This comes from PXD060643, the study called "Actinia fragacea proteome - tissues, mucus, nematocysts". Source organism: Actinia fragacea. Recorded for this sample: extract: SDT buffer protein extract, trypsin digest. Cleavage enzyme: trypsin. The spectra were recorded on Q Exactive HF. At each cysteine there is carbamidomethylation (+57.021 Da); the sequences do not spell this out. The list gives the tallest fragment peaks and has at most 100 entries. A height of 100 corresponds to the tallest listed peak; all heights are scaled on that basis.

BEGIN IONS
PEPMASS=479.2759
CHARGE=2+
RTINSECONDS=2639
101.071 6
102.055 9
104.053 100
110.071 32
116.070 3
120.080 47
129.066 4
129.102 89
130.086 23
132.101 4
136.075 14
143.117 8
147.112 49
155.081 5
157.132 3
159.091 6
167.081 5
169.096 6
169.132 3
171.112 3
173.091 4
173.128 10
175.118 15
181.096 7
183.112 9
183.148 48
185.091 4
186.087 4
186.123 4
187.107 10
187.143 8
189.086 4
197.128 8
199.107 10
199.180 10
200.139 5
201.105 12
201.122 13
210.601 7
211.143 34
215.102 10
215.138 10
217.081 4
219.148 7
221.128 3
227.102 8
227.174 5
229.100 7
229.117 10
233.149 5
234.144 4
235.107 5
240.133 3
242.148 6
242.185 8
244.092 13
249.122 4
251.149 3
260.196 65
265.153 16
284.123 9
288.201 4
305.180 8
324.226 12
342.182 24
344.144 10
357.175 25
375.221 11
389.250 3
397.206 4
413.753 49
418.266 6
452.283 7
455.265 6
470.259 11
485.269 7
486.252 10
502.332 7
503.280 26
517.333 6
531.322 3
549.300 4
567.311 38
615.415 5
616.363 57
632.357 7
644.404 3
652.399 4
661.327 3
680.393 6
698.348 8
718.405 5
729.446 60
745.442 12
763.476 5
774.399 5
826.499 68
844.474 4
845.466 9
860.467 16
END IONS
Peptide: MPLIQDLK (99%)
PTMs: none
Chemical formula: C43H76N10O12S
Monoisotopic mass: 956.5365 Da
Matched intensity: 66%
Protein: Dynein heavy chain 2, axonemal-like (LOC116301988, A0A6P8IJY6)
Location: 1372-1379
Neutral mass: 956.537 Da
What each peak is: immonium M 104.05; y1-H2O 129.10; y7 826.50; y2 260.20; y6 729.45; y5 616.36; y7^2 413.75; y1 147.11; int. PL-CO 183.15; int. PLIQD 567.31; int. PL 211.14; y4 503.28; int. IQD 357.18; b3 342.18; y1-NH3 130.09; int. DL-CO 201.12; int. QD 244.09; a2 201.11; int. PLI 324.23; int. LIQD 470.26; y3 375.22; int. LI-CO 199.18; int. DL 229.12; y4-NH3 486.25; b6 698.35; y2-H2O 242.19; y4-H2O 485.27; int. PLIQ 452.28; b2 229.10; int. IQ 242.15; b4 455.27; immonium Q 101.07; int. PLIQDL 680.39; int. LI 227.17